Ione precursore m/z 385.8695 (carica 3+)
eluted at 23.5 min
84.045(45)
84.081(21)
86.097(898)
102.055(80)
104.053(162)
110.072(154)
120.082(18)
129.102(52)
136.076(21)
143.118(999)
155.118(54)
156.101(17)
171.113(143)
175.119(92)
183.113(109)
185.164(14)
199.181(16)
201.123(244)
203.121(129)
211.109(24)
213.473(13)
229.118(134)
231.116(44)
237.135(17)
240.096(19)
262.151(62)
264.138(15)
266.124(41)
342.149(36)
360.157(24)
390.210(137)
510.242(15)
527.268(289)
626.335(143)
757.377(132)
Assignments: 175.119 is y1 | 262.151 is y2 | 390.210 is y3 | 527.268 is y4 | 264.138 is y4++ | 626.335 is y5 | 757.377 is y6 | 171.113 is b2 | 510.242 is y4-NH3 | 143.118 is a2 | 201.123 is int EV-CO | 203.121 is int VM-CO | 211.109 is int EV-H2O | 229.118 is int EV | 231.116 is int VM | 237.135 is int VH | 266.124 is int HQ | 342.149 is int EVM-H2O | 360.157 is int EVM | 84.045 is immonium E-H2O | 86.097 is immonium L/I | 102.055 is immonium E | 104.053 is immonium M | 110.072 is immonium H
Peptide: GLEVMVHQSR
Match confidence: very high, 99%
Lower-ranked matches: none found
Modified residues: none
Monoisotopic mass: 1154.5866 Da
Matched intensity: 92%
Cleavages seen: 7 of 9
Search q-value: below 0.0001
Measured neutral mass: 1154.587 Da
Order taken from the database: G1-L2, E3-V4

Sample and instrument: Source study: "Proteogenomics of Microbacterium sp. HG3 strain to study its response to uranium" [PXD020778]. Taxonomy: Microbacterium sp. Experimental condition: strain: HG3. Protease used: trypsin. These spectra were measured on Q Exactive HF.